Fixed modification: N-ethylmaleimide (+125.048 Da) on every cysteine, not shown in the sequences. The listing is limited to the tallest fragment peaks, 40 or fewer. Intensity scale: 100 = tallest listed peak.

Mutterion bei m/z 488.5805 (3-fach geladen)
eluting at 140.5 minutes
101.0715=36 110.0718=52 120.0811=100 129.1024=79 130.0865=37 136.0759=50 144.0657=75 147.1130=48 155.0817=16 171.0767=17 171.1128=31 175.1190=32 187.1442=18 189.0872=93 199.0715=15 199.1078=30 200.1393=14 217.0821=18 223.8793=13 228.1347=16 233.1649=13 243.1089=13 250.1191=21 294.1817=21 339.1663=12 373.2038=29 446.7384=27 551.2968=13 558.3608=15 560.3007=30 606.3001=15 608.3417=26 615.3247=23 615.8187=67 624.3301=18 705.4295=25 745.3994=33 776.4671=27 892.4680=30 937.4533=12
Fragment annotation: 101.0715 (imm. Q); 110.0718 (imm. H); 120.0811 (imm. F); 129.1024 (y1-H2O); 130.0865 (y1-NH3); 147.1130 (y1); 189.0872 (a2); 199.0715 (b2-H2O); 200.1393 (int. NL-CO); 217.0821 (b2); 228.1347 (int. NL); 243.1089 (int. QN); 294.1817 (y2); 373.2038 (y6(2+)); 446.7384 (y7(2+)); 551.2968 (y9-H2O(2+)); 560.3007 (y9(2+)); 608.3417 (y5); 615.3247 (y10-H2O(2+)); 615.8187 (y10-NH3(2+)); 624.3301 (y10(2+)); 745.3994 (y6); 892.4680 (y7)
Suggested sequence: DTQNLFHSNLFK
Reliability: 99%
Competing matches: nothing close
Modified residues: none | Calculated monoisotopic mass: 1462.7205 Da | Precursor mass error: -0.6 ppm | Share of listed intensity explained: 66% | Backbone bonds with an ion: 7 of 11 | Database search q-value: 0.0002 | Source protein: Nucleolar protein 6 (Mat89Ba, Q8IH00) | Location: 82-93 | Measured neutral mass: 1462.720 Da

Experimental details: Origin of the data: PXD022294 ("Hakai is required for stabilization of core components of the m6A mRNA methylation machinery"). Sample species: Drosophila melanogaster. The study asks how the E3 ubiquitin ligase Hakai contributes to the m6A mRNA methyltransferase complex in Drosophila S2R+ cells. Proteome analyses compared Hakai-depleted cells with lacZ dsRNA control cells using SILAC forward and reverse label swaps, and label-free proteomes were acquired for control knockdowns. Sample details: strain: S2R+; material: cells; genotype: control knockdown (lacZ dsRNA). The proteins underwent trypsin digestion. Run on Q Exactive Plus, fragmented with HCD.